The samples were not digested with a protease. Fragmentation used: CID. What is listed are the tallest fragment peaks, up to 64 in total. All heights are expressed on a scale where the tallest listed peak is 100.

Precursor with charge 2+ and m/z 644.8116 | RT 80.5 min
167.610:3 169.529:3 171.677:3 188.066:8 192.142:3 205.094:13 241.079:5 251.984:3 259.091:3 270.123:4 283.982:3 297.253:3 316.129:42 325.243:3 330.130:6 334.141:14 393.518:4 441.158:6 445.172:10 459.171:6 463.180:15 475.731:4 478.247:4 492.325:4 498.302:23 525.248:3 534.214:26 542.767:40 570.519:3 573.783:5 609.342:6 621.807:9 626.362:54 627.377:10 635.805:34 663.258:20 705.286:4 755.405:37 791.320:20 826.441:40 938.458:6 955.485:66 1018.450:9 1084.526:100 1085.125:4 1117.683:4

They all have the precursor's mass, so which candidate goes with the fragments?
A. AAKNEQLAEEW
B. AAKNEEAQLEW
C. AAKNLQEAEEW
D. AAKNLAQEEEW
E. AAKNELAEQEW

Final answer: C, AAKNLQEAEEW.

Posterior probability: 0.99
Fragment annotation:
- y1, 205.094
- int(EE-H2O), 241.079
- int(EE), 259.091
- y2-H2O, 316.129
- int(EAE), 330.130
- y2, 334.141
- y3-H2O, 445.172
- int(EAEE), 459.171
- y3, 463.180
- b9 2+, 478.247
- b5, 498.302
- y4, 534.214
- b10 2+, 542.767
- y9 2+, 573.783
- b6-NH3, 609.342
- b6, 626.362
- precursor-H2O 2+, 635.805
- y5, 663.258
- b7, 755.405
- y6, 791.320
- b8, 826.441
- b9-NH3, 938.458
- b9, 955.485
- y8, 1018.450
- b10, 1084.526